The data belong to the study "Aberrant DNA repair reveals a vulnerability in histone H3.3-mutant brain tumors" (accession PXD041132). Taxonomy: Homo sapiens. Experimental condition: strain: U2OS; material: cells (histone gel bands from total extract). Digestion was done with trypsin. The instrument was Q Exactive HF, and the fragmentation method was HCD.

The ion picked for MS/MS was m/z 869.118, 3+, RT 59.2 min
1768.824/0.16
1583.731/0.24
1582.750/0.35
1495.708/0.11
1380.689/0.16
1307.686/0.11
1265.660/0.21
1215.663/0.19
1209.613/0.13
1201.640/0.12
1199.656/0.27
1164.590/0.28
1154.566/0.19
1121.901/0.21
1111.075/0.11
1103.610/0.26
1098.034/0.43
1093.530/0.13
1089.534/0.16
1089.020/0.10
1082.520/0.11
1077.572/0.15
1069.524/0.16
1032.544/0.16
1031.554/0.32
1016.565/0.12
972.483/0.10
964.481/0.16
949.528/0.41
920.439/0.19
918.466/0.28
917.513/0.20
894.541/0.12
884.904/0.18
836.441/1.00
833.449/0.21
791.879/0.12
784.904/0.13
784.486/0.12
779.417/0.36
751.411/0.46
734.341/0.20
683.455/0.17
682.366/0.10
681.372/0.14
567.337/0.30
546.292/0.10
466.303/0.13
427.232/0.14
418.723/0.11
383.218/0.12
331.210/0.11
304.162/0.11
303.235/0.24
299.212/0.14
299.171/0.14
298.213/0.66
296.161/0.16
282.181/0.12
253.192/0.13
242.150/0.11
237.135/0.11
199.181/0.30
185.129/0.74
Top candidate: IALLGGGK(+56.03)AWSDDTSQLGPDK(+56.03)HAR [highly likely]
Modified residues: propionylation on K8 and propionylation on K21
Molecular formula: C114H181N33O37
Explained intensity: 47%
Backbone bonds with an ion: 17 of 23
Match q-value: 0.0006
From protein: General transcription factor IIH subunit 4 (GTF2H4, Q92759)
Location: 120-143
Assigned peaks:
* 185.129 = b2
* 242.150 = internal-GK(+56.03)
* 298.213 = b3
* 299.171 = internal-GGK(+56.03)
* 383.218 = y3
* 418.723 = y7²⁺
* 567.337 = y4
* 682.366 = y5
* 779.417 = y6
* 791.879 = y14²⁺
* 836.441 = y7
* 920.439 = y16²⁺
* 949.528 = y8
* 1069.524 = y19²⁺
* 1077.572 = y9
* 1089.020 = y20-H2O²⁺
* 1098.034 = y20²⁺
* 1154.566 = y21²⁺
* 1265.660 = y11
* 1380.689 = y12
* 1495.708 = y13
* 1582.750 = y14
* 1768.824 = y15